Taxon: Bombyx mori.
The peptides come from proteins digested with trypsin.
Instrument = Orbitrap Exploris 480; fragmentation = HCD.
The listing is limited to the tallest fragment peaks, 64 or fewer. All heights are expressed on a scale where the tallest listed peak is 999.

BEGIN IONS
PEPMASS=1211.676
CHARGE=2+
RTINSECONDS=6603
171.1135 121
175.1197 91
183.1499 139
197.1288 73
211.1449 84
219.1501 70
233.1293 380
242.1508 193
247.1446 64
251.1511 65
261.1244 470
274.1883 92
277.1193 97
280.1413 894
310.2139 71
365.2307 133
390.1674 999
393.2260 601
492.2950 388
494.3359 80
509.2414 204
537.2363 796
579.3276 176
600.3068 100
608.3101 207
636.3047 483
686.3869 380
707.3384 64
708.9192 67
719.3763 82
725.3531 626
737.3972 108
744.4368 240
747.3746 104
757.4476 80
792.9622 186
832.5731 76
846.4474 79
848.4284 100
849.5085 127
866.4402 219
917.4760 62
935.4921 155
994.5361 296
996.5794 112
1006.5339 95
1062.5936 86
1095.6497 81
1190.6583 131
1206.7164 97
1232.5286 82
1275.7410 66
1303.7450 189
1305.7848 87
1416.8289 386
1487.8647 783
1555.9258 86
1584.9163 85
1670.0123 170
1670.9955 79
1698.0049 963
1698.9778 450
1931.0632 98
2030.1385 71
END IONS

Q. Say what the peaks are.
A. 171.1135 is y2-H2O, 183.1499 is int. PI-CO, 197.1288 is int. PV, 211.1449 is int. PI, 219.1501 is int. FV-CO, 233.1293 is int. PY-CO, 247.1446 is int. FV, 251.1511 is int. HI, 261.1244 is int. PY, 277.1193 is int. EF, 280.1413 is b3, 310.2139 is int. PVL, 365.2307 is a4, 390.1674 is int. PYE, 393.2260 is b4, 492.2950 is b5, 494.3359 is int. PVLLA, 537.2363 is int. PYEF, 579.3276 is b6, 600.3068 is int. PIPYE, 636.3047 is int. PYEFV, 707.3384 is y6-H2O, 708.9192 is b14++, 725.3531 is y6, 737.3972 is b8, 744.4368 is b15++, 747.3746 is int. PIPYEF, 792.9622 is b16++, 848.4284 is b9-H2O, 849.5085 is b17++, 866.4402 is b9, 917.4760 is y8-H2O, 935.4921 is y8, 994.5361 is b10, 1006.5339 is y9, 1190.6583 is b12, 1275.7410 is a13, 1303.7450 is b13, 1416.8289 is b14, 1487.8647 is b15, 1584.9163 is b16, 1670.0123 is a17, 1698.0049 is b17, 1931.0632 is y18, 2030.1385 is y19

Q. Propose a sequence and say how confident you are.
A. AAHIVSGTEKPVLLAPIPYEFVA, probability 99%

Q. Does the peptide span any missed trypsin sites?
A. No, none.

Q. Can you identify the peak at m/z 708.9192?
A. The m/z 708.9192 peak is b14++, meaning the first 14 residues (AAHIVSGTEKPVLL), charge 2+.

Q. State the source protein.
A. Large ribosomal subunit protein eL21 (RpL21, Q5UAR8), residues 137 to 159.